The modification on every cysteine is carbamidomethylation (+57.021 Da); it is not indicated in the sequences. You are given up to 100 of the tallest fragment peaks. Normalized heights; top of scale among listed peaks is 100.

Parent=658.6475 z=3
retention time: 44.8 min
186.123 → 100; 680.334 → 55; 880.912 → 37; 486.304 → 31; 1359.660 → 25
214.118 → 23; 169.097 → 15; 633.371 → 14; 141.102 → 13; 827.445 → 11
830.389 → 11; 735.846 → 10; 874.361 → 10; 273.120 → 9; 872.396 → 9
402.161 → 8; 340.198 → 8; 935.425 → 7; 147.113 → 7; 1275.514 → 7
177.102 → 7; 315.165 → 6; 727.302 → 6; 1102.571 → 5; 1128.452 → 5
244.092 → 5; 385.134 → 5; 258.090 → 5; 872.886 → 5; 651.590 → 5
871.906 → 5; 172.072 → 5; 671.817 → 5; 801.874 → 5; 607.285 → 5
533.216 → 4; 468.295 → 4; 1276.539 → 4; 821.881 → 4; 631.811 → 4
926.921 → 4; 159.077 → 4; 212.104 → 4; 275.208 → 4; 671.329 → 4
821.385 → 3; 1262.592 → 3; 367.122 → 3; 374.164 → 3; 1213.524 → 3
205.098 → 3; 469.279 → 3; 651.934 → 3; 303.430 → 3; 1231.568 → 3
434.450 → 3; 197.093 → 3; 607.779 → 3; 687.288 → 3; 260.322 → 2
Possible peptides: {"NVTGNEPCFQGHFPNKK": "secure, 99%"}
Mods: only the fixed ones; Formula: C86H128N26O26S; Precursor error: -0.4 ppm; Backbone bonds with an ion: 11 of 16; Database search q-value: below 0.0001; Species: Bacillus atrophaeus; Residues whose order the peaks leave open: N1-V2, N5-E6, F9-Q10, G11-H12, P14-N15
Assigned peaks:
- 147.113: y1
- 159.077: internal TG
- 172.072: internal GN
- 186.123: a2
- 197.093: b2-NH3
- 212.104: internal PN
- 214.118: b2
- 244.092: internal NE
- 258.090: internal PC
- 273.120: internal TGN
- 275.208: y2
- 315.165: b3
- 340.198: internal PNK
- 402.161: internal TGNE
- 468.295: y4-H2O
- 469.279: y4-NH3
- 486.304: y4
- 533.216: internal PCFQ
- 631.811: y10^2
- 633.371: y5
- 671.817: y11-NH3^2
- 680.334: y11^2
- 735.846: y12-H2O^2
- 801.874: y13^2
- 821.385: y14-H2O^2
- 821.881: y14-NH3^2
- 827.445: y7
- 830.389: y14^2
- 871.906: y15-H2O^2
- 872.396: y15-NH3^2
- 880.912: y15^2
- 1102.571: y9
- 1262.592: y10
- 1359.660: y11

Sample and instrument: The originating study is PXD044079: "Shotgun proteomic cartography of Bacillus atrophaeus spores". Organism of origin: Bacillus atrophaeus ATCC 9372. Sample details: strain: ATCC 9372; material: spores; extract: SDS-PAGE single band, trypsin digest. Proteolysis was carried out with trypsin. The spectra were recorded on Q Exactive HF.